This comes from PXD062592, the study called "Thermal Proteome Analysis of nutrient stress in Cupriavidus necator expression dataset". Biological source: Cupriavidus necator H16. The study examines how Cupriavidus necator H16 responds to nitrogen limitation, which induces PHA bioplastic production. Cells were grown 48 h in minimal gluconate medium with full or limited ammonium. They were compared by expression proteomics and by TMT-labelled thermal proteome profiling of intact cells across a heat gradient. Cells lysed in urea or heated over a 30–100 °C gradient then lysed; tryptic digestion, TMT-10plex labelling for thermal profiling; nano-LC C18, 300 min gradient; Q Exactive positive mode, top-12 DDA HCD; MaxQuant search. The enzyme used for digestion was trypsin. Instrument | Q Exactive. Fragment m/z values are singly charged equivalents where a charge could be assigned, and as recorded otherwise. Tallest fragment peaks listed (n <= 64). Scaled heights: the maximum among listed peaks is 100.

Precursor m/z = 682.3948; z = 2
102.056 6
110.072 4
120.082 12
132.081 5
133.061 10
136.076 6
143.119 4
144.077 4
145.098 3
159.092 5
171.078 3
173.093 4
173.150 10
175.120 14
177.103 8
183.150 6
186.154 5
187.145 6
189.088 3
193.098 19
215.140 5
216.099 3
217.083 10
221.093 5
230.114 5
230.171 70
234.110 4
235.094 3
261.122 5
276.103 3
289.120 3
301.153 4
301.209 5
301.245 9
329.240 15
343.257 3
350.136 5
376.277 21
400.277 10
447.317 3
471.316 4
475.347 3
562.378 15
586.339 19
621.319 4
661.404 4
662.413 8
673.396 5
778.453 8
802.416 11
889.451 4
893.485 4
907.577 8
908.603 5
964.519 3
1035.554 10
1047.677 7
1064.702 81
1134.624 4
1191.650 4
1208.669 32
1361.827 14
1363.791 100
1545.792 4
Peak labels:
376.277	y1 +K(tmt)
475.347	y2 +V
562.378	y3 +S
778.453	y5 +TD
893.485	y6 +D
964.519	y7 +A
1035.554	y8 +A
329.240	b1 +(tmt)-V
400.277	b2 +A
471.316	b3 +A
586.339	b4 +D
802.416	b6 +TD
889.451	b7 +S
301.245	a1
673.396	prec-18^2+
1363.791	prec
230.171	tag ion
Proposed peptide: (tmt)-VAADTDSVK(tmt) [very strong]
Modified residues: a TMT 6/10/11-plex tag on the N-terminus and a TMT 6/10/11-plex tag on K9
Theoretical neutral mass: 1362.7760 Da
Explained intensity: 45%
Measured neutral mass: 1362.775 Da
Peptide ends: one end was not made by the enzyme